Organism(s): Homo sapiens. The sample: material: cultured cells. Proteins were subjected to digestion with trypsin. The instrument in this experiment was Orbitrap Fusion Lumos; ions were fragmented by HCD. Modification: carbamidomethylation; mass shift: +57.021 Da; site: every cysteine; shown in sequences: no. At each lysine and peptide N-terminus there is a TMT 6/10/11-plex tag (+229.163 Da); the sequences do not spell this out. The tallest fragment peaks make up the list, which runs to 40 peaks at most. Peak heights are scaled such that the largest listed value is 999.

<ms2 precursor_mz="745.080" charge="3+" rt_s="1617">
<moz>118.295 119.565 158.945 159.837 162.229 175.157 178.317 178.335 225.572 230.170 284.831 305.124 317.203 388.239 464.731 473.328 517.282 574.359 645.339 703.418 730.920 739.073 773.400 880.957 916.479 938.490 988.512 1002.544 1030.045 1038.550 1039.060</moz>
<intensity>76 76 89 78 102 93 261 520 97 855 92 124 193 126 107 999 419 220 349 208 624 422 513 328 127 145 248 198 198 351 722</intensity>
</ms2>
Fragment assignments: y2 = 473.328, y4 = 703.418, y6(2+) = 574.359, y9(2+) = 730.920, b1 = 317.203, b2 = 388.239, b3 = 517.282, b4 = 645.339, b5 = 773.400, b12(2+) = 880.957, precursor-H2O(3+) = 739.073, tag ion = 230.170
Interpretation: SAEQQPSEKSTEPK - almost certain
Formula: C87[13C]12H164N21[15N]3O33
Calculated monoisotopic mass: 2232.2206 Da
Intensity explained: 59%
Protein's organism: Homo sapiens
Order taken from the database: P6-E8, K9-S10, T11-E12, P13-K14